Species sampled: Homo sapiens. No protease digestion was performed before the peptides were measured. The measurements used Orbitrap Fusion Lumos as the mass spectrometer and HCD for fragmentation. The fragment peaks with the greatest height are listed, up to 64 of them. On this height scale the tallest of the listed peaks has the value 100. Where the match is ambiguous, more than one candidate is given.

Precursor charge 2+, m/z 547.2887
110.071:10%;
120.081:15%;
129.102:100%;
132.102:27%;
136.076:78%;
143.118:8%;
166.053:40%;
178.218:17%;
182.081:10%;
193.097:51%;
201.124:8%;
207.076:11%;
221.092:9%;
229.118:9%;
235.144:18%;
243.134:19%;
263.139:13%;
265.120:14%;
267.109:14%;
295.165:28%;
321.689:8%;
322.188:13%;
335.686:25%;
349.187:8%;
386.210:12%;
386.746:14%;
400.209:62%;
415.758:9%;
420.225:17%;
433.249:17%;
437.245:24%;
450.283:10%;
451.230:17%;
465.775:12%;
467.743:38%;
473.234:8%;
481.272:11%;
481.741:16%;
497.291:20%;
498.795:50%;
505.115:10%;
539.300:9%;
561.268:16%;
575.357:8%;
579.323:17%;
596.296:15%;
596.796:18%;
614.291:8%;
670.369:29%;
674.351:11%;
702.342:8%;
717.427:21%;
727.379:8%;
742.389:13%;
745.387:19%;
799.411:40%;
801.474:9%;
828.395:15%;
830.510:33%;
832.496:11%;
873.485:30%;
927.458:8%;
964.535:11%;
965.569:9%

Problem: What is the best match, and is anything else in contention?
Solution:
1. GYKAIHEYL 99%

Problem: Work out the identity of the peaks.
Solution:
imm. H: 110.071
y1: 132.102
imm. Y: 136.076
a2: 193.097
b2: 221.092
HE internal: 267.109
y2: 295.165
AIH internal: 322.188
b6 2+: 335.686
b3: 349.187
b7 2+: 400.209
b4: 420.225
y7 2+: 437.245
KAIH internal: 450.283
AIHE internal: 451.230
b8 2+: 481.741
y4: 561.268
b6: 670.369
y5: 674.351
y6-H2O: 727.379
y6: 745.387
b7: 799.411
y7: 873.485

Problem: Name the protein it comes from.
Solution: Nesprin-1 (SYNE1, Q8NF91), residues 6942 to 6950.

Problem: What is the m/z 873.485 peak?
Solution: m/z 873.485: y7, the last 7 residues (KAIHEYL), charge 1+.